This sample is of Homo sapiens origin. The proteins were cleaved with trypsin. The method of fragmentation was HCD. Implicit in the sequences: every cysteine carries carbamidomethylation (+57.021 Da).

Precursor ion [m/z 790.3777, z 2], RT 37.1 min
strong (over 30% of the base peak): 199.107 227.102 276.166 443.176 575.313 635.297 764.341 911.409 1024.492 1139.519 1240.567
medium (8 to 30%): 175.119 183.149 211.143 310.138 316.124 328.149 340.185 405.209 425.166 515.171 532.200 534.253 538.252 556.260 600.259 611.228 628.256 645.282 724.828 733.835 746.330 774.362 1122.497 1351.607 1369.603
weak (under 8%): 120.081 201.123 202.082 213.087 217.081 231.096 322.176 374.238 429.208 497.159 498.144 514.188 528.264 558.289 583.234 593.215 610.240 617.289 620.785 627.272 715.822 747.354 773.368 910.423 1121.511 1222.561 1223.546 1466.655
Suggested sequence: LPETN(deam)LFETEETR
Confidence in the match: 99%
Alternative assignments: nothing close
Modifications: deamidation on N5; Molecular formula: C68H106N16O27; Intensity explained: 76%; Protein's organism: Homo sapiens; Residues whose order the peaks leave open: none
Peak assignments:
* 175.119 = y1
* 276.166 = y2
* 405.209 = y3
* 534.253 = y4
* 635.297 = y5
* 764.341 = y6
* 911.409 = y7
* 1024.492 = y8
* 1139.519 = y9
* 1240.567 = y10
* 620.785 = y10²⁺
* 1369.603 = y11
* 1466.655 = y12
* 733.835 = y12²⁺
* 211.143 = b2
* 340.185 = b3
* 556.260 = b5
* 617.289 = y5-H2O
* 746.330 = y6-H2O
* 1121.511 = y9-H2O
* 1122.497 = y9-NH3
* 1222.561 = y10-H2O
* 1223.546 = y10-NH3
* 1351.607 = y11-H2O
* 724.828 = y12-H2O²⁺
* 322.176 = b3-H2O
* 538.252 = b5-H2O
* 183.149 = a2
* 528.264 = a5
* 199.107 = int(PE-CO)
* 213.087 = int(ET-H2O)
* 217.081 = int(TN(deam))
* 227.102 = int(PE)
* 231.096 = int(ET)
* 310.138 = int(PET-H2O)
* 328.149 = int(PET)
* 443.176 = int(PETN(deam))
* 120.081 = immonium F